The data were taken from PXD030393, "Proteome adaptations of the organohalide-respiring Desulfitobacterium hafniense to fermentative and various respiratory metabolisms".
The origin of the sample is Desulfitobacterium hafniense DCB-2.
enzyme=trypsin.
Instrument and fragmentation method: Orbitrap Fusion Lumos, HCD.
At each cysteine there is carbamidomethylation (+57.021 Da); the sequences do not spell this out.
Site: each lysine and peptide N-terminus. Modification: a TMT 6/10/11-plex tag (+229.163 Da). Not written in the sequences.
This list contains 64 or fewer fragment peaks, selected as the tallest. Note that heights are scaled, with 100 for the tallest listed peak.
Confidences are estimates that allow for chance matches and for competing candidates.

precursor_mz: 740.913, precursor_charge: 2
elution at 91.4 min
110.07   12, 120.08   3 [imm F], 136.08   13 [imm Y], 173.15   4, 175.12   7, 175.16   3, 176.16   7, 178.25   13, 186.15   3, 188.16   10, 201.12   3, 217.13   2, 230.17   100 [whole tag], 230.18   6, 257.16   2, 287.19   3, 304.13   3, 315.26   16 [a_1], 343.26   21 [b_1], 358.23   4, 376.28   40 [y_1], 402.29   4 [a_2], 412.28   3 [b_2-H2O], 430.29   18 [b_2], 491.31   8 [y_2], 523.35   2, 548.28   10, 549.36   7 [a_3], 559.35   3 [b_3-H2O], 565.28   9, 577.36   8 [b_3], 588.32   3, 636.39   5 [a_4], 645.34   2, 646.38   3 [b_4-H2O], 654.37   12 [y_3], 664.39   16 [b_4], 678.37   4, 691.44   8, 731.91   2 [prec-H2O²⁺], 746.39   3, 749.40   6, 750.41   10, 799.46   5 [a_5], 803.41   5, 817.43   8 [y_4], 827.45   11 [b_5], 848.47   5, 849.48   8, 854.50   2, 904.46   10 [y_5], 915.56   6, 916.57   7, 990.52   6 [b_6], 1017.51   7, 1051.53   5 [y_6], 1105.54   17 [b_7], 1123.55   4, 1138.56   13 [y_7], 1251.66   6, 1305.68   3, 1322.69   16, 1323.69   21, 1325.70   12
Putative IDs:
1. LSFSYYDK (firm, 99%)
Chemical formula: C65[13C]8H107N11[15N]2O19 | Share of listed intensity explained: 60% | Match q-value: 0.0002 | From protein: ABC transporter related (Dhaf_2528, B8FUE1) | Taxon: Desulfitobacterium hafniense